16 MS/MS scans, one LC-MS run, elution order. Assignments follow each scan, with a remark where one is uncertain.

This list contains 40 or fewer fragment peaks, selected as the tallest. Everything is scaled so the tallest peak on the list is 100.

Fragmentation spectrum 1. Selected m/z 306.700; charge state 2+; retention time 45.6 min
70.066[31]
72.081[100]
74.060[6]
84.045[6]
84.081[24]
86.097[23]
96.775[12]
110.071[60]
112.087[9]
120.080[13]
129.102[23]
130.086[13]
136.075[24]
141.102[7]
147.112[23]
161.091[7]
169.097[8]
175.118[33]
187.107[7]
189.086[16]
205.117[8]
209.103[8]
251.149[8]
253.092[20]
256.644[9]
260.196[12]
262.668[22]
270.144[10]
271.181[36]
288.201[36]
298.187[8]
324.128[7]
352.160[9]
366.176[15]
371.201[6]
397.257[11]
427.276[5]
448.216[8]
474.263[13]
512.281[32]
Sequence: not identified
Neutral mass: 611.385 Da

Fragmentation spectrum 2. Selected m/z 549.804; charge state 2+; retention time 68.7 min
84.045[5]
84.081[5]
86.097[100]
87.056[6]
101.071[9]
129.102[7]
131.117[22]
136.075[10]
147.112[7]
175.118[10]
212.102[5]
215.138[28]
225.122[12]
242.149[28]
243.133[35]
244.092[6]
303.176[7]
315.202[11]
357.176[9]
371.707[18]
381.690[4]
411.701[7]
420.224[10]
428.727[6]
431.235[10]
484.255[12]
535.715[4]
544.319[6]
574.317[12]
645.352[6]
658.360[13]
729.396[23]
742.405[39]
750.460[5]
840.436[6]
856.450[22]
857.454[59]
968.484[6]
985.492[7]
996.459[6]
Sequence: LQQANLQQR
Confidence: 99%
Other contenders: none
Modifications: none; Theoretical neutral mass: 1097.5942 Da; Bonds covered: 7 of 8; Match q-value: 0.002; Neutral mass: 1097.593 Da; Residues the ladder does not order: L1-Q2
Assigned peaks:
84.045[5] (Imm-Q-NH3)
84.081[5] (?)
86.097[100] (Imm-L/I)
87.056[6] (Imm-N)
101.071[9] (Imm-Q)
129.102[7] (?)
131.117[22] (?)
136.075[10] (?)
147.112[7] (?)
175.118[10] (y1)
212.102[5] (?)
215.138[28] (?)
225.122[12] (b2-NH3)
242.149[28] (b2)
243.133[35] (?)
244.092[6] (?)
303.176[7] (y2)
315.202[11] (?)
357.176[9] (?)
371.707[18] (?)
381.690[4] (?)
411.701[7] (?)
420.224[10] (?)
428.727[6] (?)
431.235[10] (y3)
484.255[12] (?)
535.715[4] (?)
544.319[6] (y4)
574.317[12] (?)
645.352[6] (?)
658.360[13] (y5)
729.396[23] (y6)
742.405[39] (?)
750.460[5] (?)
840.436[6] (y7-NH3)
856.450[22] (?)
857.454[59] (y7)
968.484[6] (y8-NH3)
985.492[7] (?)
996.459[6] (?)

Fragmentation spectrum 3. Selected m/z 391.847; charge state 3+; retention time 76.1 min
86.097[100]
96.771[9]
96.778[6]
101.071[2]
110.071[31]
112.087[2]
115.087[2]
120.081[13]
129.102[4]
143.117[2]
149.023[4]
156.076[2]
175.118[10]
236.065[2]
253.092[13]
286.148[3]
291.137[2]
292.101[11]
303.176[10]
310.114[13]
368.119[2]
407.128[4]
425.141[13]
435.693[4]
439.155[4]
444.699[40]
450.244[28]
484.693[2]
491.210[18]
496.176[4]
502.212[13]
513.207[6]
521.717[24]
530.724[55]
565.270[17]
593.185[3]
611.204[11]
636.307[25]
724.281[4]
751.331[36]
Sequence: LGDHDADFQR
Confidence: 99%
Other contenders: none
Modifications: none; Theoretical neutral mass: 1172.5210 Da; Bonds covered: 9 of 9; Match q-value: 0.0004; Neutral mass: 1172.519 Da; Residues the ladder does not order: none
Assigned peaks:
86.097[100] (Imm-L/I)
96.771[9] (?)
96.778[6] (?)
101.071[2] (Imm-Q)
110.071[31] (Imm-H)
112.087[2] (Imm-R-NH3)
115.087[2] (?)
120.081[13] (Imm-F)
129.102[4] (?)
143.117[2] (a2)
149.023[4] (?)
156.076[2] (?)
175.118[10] (y1)
236.065[2] (?)
253.092[13] (int DH)
286.148[3] (y2-NH3)
291.137[2] (?)
292.101[11] (?)
303.176[10] (y2)
310.114[13] (int GDH)
368.119[2] (int DHD)
407.128[4] (?)
425.141[13] (int GDHD)
435.693[4] (y7-H2O^2)
439.155[4] (int DHDA)
444.699[40] (y7^2)
450.244[28] (y3)
484.693[2] (?)
491.210[18] (?)
496.176[4] (?)
502.212[13] (y8^2)
513.207[6] (?)
521.717[24] (y9-H2O^2)
530.724[55] (y9^2)
565.270[17] (y4)
593.185[3] (?)
611.204[11] (?)
636.307[25] (y5)
724.281[4] (b7)
751.331[36] (y6)

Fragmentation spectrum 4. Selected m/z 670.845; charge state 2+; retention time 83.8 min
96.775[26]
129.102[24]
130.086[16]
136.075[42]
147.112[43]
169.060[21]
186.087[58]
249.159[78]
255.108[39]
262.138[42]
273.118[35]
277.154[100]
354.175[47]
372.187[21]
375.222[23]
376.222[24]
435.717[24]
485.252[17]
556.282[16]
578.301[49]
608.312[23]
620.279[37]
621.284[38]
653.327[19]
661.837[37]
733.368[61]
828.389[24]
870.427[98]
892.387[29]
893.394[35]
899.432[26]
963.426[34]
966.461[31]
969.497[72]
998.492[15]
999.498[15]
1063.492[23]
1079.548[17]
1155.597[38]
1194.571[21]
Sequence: GQSVVHSAAELDK
Confidence: 99%
Other contenders: none
Modifications: none; Theoretical neutral mass: 1339.6732 Da; Bonds covered: 8 of 12; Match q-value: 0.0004; Neutral mass: 1339.675 Da; Residues the ladder does not order: G1-Q2, S7-E10
Assigned peaks:
96.775[26] (?)
129.102[24] (y1-H2O)
130.086[16] (y1-NH3)
136.075[42] (?)
147.112[43] (y1)
169.060[21] (b2-NH3)
186.087[58] (b2)
249.159[78] (?)
255.108[39] (b3-H2O)
262.138[42] (y2)
273.118[35] (b3)
277.154[100] (?)
354.175[47] (b4-H2O)
372.187[21] (b4)
375.222[23] (y3)
376.222[24] (?)
435.717[24] (y8^2)
485.252[17] (y9^2)
556.282[16] (?)
578.301[49] (y11^2)
608.312[23] (b6)
620.279[37] (?)
621.284[38] (?)
653.327[19] (?)
661.837[37] (prec-H2O^2)
733.368[61] (y7)
828.389[24] (?)
870.427[98] (y8)
892.387[29] (?)
893.394[35] (?)
899.432[26] (?)
963.426[34] (?)
966.461[31] (b10)
969.497[72] (y9)
998.492[15] (?)
999.498[15] (?)
1063.492[23] (?)
1079.548[17] (b11)
1155.597[38] (y11)
1194.571[21] (b12)
Probable co-eluting peptide: LYVAGNTPNSM[+15.9949]R [z=2] - b2 277.154, b3 376.222, y5 620.279, y8 892.387, y9 963.426

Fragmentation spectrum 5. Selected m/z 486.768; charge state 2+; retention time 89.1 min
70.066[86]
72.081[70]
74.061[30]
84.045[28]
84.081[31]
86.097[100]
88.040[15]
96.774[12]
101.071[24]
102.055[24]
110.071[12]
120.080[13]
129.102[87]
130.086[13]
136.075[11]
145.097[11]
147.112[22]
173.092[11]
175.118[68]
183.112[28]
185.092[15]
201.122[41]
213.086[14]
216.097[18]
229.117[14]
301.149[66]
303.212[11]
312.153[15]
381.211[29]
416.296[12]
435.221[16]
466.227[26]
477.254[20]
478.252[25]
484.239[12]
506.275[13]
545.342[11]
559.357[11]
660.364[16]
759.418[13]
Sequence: no peptide assigned
Neutral mass: 971.521 Da

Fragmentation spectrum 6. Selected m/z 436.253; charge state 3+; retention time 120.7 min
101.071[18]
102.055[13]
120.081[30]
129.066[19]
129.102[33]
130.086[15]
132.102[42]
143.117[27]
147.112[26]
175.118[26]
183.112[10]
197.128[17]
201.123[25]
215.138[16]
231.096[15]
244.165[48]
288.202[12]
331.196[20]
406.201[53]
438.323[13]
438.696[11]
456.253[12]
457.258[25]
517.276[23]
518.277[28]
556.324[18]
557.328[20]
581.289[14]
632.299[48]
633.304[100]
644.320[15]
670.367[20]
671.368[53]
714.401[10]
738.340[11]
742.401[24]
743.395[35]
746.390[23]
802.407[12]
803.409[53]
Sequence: no reliable match
Neutral mass: 1305.737 Da

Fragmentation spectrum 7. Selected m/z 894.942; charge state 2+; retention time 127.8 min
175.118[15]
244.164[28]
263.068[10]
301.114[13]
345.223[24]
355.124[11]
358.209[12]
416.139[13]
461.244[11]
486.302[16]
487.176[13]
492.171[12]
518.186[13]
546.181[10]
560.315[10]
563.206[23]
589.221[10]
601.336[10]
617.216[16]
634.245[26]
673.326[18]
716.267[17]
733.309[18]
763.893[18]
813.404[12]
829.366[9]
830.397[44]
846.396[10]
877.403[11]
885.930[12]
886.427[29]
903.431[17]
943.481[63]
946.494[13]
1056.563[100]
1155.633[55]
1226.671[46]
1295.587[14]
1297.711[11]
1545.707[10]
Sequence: FDDNAAVIINDDKNPK
Confidence: 99%
Other contenders: none
Modifications: none; Theoretical neutral mass: 1787.8690 Da; Bonds covered: 10 of 15; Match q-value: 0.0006; Neutral mass: 1787.869 Da; Residues the ladder does not order: F1-D2, D3-N4, N10-D12, P15-K16
Assigned peaks:
175.118[15] (?)
244.164[28] (y2)
263.068[10] (?)
301.114[13] (int DNA)
345.223[24] (?)
355.124[11] (?)
358.209[12] (y3)
416.139[13] (int DDNA)
461.244[11] (?)
486.302[16] (y4)
487.176[13] (?)
492.171[12] (b4)
518.186[13] (?)
546.181[10] (b5-NH3)
560.315[10] (?)
563.206[23] (b5)
589.221[10] (?)
601.336[10] (?)
617.216[16] (b6-NH3)
634.245[26] (b6)
673.326[18] (?)
716.267[17] (?)
733.309[18] (b7)
763.893[18] (y14^2)
813.404[12] (?)
829.366[9] (b8-NH3)
830.397[44] (y7)
846.396[10] (b8)
877.403[11] (?)
885.930[12] (prec-H2O^2)
886.427[29] (prec-NH3^2)
903.431[17] (?)
943.481[63] (y8)
946.494[13] (?)
1056.563[100] (y9)
1155.633[55] (y10)
1226.671[46] (y11)
1295.587[14] (?)
1297.711[11] (y12)
1545.707[10] (b14)

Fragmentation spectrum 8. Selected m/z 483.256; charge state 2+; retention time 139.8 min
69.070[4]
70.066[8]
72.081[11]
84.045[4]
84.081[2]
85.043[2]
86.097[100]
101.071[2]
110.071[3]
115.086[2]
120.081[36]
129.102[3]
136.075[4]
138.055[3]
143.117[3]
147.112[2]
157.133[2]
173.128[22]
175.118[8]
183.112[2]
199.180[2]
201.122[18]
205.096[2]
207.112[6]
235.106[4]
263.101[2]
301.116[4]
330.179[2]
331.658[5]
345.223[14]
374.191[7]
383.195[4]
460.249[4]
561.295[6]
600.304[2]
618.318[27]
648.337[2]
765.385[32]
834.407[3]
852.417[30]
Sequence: ISFGTDGLR
Confidence: 99%
Other contenders: none
Modifications: none; Theoretical neutral mass: 964.4978 Da; Bonds covered: 7 of 8; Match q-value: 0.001; Neutral mass: 964.497 Da; Residues the ladder does not order: G7-L8
Assigned peaks:
69.070[4] (?)
70.066[8] (?)
72.081[11] (?)
84.045[4] (?)
84.081[2] (?)
85.043[2] (?)
86.097[100] (Imm-L/I)
101.071[2] (?)
110.071[3] (?)
115.086[2] (?)
120.081[36] (Imm-F)
129.102[3] (?)
136.075[4] (?)
138.055[3] (?)
143.117[3] (?)
147.112[2] (?)
157.133[2] (?)
173.128[22] (a2)
175.118[8] (y1)
183.112[2] (b2-H2O)
199.180[2] (?)
201.122[18] (b2)
205.096[2] (int FG)
207.112[6] (int SF-CO)
235.106[4] (int SF)
263.101[2] (?)
301.116[4] (?)
330.179[2] (b3-H2O)
331.658[5] (?)
345.223[14] (y3)
374.191[7] (y7-H2O^2)
383.195[4] (y7^2)
460.249[4] (y4)
561.295[6] (y5)
600.304[2] (y6-H2O)
618.318[27] (y6)
648.337[2] (?)
765.385[32] (y7)
834.407[3] (y8-H2O)
852.417[30] (y8)

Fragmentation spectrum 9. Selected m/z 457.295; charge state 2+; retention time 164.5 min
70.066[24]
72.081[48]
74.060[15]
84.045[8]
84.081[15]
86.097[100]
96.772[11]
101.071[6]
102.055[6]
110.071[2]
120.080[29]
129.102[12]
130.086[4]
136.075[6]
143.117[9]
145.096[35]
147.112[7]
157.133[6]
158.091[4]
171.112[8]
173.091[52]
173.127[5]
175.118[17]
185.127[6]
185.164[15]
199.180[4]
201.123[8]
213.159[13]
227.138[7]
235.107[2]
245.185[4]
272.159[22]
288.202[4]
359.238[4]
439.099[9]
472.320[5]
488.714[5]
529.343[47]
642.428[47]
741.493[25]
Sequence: TGIIQIIR
Confidence: 60%
Other contenders: none
Neutral mass: 912.575 Da
Assigned peaks:
70.066[24] (?)
72.081[48] (?)
74.060[15] (a1)
84.045[8] (Imm-Q-NH3)
84.081[15] (?)
86.097[100] (Imm-L/I)
96.772[11] (?)
101.071[6] (Imm-Q)
102.055[6] (?)
110.071[2] (?)
120.080[29] (?)
129.102[12] (?)
130.086[4] (?)
136.075[6] (?)
143.117[9] (?)
145.096[35] (?)
147.112[7] (?)
157.133[6] (?)
158.091[4] (y1-NH3)
171.112[8] (?)
173.091[52] (?)
173.127[5] (?)
175.118[17] (y1)
185.127[6] (?)
185.164[15] (?)
199.180[4] (?)
201.123[8] (?)
213.159[13] (?)
227.138[7] (?)
235.107[2] (?)
245.185[4] (?)
272.159[22] (b3)
288.202[4] (y2)
359.238[4] (?)
439.099[9] (?)
472.320[5] (?)
488.714[5] (?)
529.343[47] (y4)
642.428[47] (y5)
741.493[25] (?)

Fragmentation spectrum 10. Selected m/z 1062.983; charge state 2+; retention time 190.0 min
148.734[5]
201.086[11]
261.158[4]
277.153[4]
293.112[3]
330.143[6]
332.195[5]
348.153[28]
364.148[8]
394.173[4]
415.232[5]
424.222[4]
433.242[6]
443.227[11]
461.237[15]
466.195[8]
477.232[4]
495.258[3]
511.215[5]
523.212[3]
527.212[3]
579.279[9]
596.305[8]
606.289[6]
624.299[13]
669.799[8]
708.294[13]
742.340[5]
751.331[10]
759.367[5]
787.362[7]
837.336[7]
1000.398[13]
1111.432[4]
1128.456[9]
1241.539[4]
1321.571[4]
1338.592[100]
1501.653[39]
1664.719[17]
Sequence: EAFLYYPIQYEGQEC[+57.0215]SK
Confidence: 99%
Other contenders: none
Modifications: carbamidomethylation on C15; Theoretical neutral mass: 2123.9510 Da; Bonds covered: 12 of 16; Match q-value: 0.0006; Neutral mass: 2123.951 Da; Residues the ladder does not order: E1-A2, G12-Q13, C15-K17
Assigned peaks:
148.734[5] (?)
201.086[11] (b2)
261.158[4] (int FL)
277.153[4] (int LY)
293.112[3] (int YE)
330.143[6] (b3-H2O)
332.195[5] (int AFL)
348.153[28] (b3)
364.148[8] (?)
394.173[4] (y3)
415.232[5] (?)
424.222[4] (int FLY)
433.242[6] (a4)
443.227[11] (b4-H2O)
461.237[15] (b4)
466.195[8] (?)
477.232[4] (?)
495.258[3] (int AFLY)
511.215[5] (?)
523.212[3] (y4)
527.212[3] (?)
579.279[9] (?)
596.305[8] (a5)
606.289[6] (b5-H2O)
624.299[13] (b5)
669.799[8] (y11^2)
708.294[13] (y6)
742.340[5] (?)
751.331[10] (y12^2)
759.367[5] (a6)
787.362[7] (b6)
837.336[7] (y7)
1000.398[13] (y8)
1111.432[4] (y9-NH3)
1128.456[9] (y9)
1241.539[4] (y10)
1321.571[4] (y11-NH3)
1338.592[100] (y11)
1501.653[39] (y12)
1664.719[17] (y13)

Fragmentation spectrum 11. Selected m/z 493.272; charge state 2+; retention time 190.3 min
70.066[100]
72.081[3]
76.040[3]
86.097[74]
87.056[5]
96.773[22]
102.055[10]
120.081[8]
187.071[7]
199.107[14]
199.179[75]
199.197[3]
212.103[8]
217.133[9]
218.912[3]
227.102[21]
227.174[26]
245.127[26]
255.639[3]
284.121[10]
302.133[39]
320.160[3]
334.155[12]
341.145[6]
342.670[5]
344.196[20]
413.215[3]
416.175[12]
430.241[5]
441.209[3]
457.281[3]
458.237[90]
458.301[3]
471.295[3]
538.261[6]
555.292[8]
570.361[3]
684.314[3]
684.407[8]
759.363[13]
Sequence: unknown
Neutral mass: 984.529 Da

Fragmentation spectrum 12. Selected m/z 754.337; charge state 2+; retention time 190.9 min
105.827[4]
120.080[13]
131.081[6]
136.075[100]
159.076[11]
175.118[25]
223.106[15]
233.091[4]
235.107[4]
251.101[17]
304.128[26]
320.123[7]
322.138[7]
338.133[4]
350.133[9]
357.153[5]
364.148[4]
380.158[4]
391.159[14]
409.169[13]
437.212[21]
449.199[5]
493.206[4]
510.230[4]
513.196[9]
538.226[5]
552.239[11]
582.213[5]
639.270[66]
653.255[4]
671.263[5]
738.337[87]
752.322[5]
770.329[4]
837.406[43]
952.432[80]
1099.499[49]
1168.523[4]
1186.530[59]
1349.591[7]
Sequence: unknown
Neutral mass: 1506.659 Da

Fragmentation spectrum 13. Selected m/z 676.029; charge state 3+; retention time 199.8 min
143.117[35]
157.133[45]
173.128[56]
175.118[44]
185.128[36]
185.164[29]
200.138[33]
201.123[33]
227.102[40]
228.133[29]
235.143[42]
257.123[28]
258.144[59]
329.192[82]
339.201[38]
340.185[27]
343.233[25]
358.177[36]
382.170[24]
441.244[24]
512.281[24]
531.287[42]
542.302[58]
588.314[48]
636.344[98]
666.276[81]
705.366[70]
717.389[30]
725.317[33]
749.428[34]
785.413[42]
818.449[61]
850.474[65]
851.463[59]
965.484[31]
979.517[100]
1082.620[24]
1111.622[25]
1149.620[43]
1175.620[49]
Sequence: AIANAAPELPLM[+15.9949]LYNVPGR
Confidence: 99%
Other contenders: none
Modifications: oxidation on M12; Theoretical neutral mass: 2025.0717 Da; Bonds covered: 10 of 18; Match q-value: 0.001; Neutral mass: 2025.065 Da; Residues the ladder does not order: A1-I2, A3-A5, P7-L9, P10-L11, N15-V16, P17-G18
Assigned peaks:
143.117[35] (?)
157.133[45] (a2)
173.128[56] (?)
175.118[44] (y1)
185.128[36] (b2)
185.164[29] (?)
200.138[33] (?)
201.123[33] (?)
227.102[40] (int PE)
228.133[29] (?)
235.143[42] (?)
257.123[28] (int ANA)
258.144[59] (?)
329.192[82] (y3)
339.201[38] (?)
340.185[27] (int PEL)
343.233[25] (?)
358.177[36] (int PLM[+15.9949])
382.170[24] (?)
441.244[24] (b5)
512.281[24] (b6)
531.287[42] (?)
542.302[58] (y5)
588.314[48] (y10^2)
636.344[98] (y11-NH3^2)
666.276[81] (?)
705.366[70] (y6)
717.389[30] (?)
725.317[33] (?)
749.428[34] (?)
785.413[42] (?)
818.449[61] (y7)
850.474[65] (?)
851.463[59] (b9)
965.484[31] (y8)
979.517[100] (?)
1082.620[24] (?)
1111.622[25] (y10-CH4SO)
1149.620[43] (?)
1175.620[49] (y10)

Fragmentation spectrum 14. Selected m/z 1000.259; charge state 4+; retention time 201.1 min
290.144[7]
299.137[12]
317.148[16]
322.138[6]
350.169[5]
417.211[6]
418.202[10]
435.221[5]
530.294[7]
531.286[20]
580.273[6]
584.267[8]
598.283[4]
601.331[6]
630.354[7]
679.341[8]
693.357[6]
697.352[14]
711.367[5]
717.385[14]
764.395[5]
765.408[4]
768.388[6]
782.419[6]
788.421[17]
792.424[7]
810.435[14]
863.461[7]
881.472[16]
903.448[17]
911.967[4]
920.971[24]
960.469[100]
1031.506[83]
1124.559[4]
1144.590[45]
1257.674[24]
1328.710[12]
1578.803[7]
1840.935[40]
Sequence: unknown
Neutral mass: 3997.007 Da

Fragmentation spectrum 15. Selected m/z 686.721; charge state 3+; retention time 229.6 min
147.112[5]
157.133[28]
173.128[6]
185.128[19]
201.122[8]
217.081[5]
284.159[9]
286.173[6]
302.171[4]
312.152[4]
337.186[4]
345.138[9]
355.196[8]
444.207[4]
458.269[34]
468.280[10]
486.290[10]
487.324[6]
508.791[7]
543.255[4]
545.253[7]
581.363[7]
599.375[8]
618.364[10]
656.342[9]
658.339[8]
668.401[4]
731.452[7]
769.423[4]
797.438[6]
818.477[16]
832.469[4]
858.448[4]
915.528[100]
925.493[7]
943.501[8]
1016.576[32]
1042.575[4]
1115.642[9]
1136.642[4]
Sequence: ALTSLLSEQVTPSLMNLLK
Confidence: 99%
Other contenders: none
Modifications: none; Theoretical neutral mass: 2057.1442 Da; Bonds covered: 12 of 18; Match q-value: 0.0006; Neutral mass: 2057.141 Da; Residues the ladder does not order: A1-L2, S4-L5, S7-Q9, N16-L18
Assigned peaks:
147.112[5] (y1)
157.133[28] (a2)
173.128[6] (int SL-CO)
185.128[19] (b2)
201.122[8] (int SL)
217.081[5] (int SE)
284.159[9] (int LTS-H2O)
286.173[6] (b3)
302.171[4] (int LTS)
312.152[4] (?)
337.186[4] (?)
345.138[9] (int SEQ)
355.196[8] (b4-H2O)
444.207[4] (int SEQV)
458.269[34] (y8^2)
468.280[10] (b5-H2O)
486.290[10] (b5)
487.324[6] (y4)
508.791[7] (y9^2)
543.255[4] (int PSLMN)
545.253[7] (?)
581.363[7] (b6-H2O)
599.375[8] (b6)
618.364[10] (y5)
656.342[9] (int PSLMNL)
658.339[8] (?)
668.401[4] (b7-H2O)
731.452[7] (y6)
769.423[4] (?)
797.438[6] (b8-H2O)
818.477[16] (y7)
832.469[4] (?)
858.448[4] (?)
915.528[100] (y8)
925.493[7] (b9-H2O)
943.501[8] (b9)
1016.576[32] (y9)
1042.575[4] (b10)
1115.642[9] (y10)
1136.642[4] (?)

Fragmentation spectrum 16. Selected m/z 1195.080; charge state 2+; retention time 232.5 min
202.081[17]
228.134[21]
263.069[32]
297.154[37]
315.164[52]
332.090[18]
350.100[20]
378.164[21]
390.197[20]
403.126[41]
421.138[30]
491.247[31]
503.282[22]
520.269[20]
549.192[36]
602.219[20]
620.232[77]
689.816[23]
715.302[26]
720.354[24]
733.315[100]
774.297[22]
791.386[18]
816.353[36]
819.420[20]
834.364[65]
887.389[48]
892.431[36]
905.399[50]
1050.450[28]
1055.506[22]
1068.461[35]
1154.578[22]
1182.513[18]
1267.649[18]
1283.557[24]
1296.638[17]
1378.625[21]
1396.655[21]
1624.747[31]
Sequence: DM[+15.9949]SAQALTAYNTLLDYVINSLG
Confidence: 99%
Other contenders: none
Modifications: oxidation on M2; Theoretical neutral mass: 2388.1519 Da; Bonds covered: 14 of 21; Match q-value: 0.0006; Neutral mass: 2388.145 Da; Residues the ladder does not order: D1-M2, L13-D15, Y16-V17, N19-G22
Assigned peaks:
202.081[17] (int NS)
228.134[21] (int IN)
263.069[32] (b2)
297.154[37] (int INS-H2O)
315.164[52] (int INS)
332.090[18] (b3-H2O)
350.100[20] (b3)
378.164[21] (int DYV)
390.197[20] (y4)
403.126[41] (b4-H2O)
421.138[30] (b4)
491.247[31] (int LDYV)
503.282[22] (y5)
520.269[20] (?)
549.192[36] (b5)
602.219[20] (b6-H2O)
620.232[77] (b6)
689.816[23] (?)
715.302[26] (b7-H2O)
720.354[24] (?)
733.315[100] (b7)
774.297[22] (?)
791.386[18] (?)
816.353[36] (b8-H2O)
819.420[20] (?)
834.364[65] (b8)
887.389[48] (b9-H2O)
892.431[36] (?)
905.399[50] (b9)
1050.450[28] (b10-H2O)
1055.506[22] (?)
1068.461[35] (b10)
1154.578[22] (?)
1182.513[18] (b11)
1267.649[18] (?)
1283.557[24] (b12)
1296.638[17] (?)
1378.625[21] (b13-H2O)
1396.655[21] (?)
1624.747[31] (b15)

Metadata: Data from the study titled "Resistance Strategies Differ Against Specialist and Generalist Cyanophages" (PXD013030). Sample details: organism: Synechococcus; treatment: cyanophage infection. Protein digestion was performed with trypsin. Instrument = Q Exactive; fragmentation = HCD.